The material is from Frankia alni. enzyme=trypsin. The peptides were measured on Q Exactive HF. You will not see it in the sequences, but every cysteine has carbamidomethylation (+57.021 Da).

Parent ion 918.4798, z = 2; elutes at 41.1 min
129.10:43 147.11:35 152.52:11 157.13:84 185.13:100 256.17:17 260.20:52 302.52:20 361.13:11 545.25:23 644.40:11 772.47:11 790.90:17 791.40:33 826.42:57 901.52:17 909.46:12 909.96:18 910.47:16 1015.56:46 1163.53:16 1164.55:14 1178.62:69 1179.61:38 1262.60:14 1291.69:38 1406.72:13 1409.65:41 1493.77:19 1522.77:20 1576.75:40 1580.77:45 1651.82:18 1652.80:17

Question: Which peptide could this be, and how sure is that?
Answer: AIASSDLYNEQLRDLK (almost certain)

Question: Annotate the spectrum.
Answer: 129.10: y(1)-H2O | 147.11: y(1) | 157.13: a(2) | 185.13: b(2) | 256.17: b(3) | 260.20: y(2) | 361.13: int ASSD | 545.25: b(6) | 644.40: y(5) | 772.47: y(6) | 790.90: y(13)^2 | 826.42: y(14)^2 | 901.52: y(7) | 909.46: p-H2O^2 | 909.96: p-NH3^2 | 1015.56: y(8) | 1178.62: y(9) | 1291.69: y(10) | 1406.72: y(11) | 1493.77: y(12) | 1576.75: b(14) | 1580.77: y(13) | 1651.82: y(14)

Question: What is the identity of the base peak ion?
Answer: m/z 185.13 is b(2): the first 2 residues (AI), charge 1+.

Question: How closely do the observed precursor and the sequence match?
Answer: Taking 918.4785 as the calculated m/z, the error equals +1.4 ppm.

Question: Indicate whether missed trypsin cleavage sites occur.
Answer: 1 found, after R13.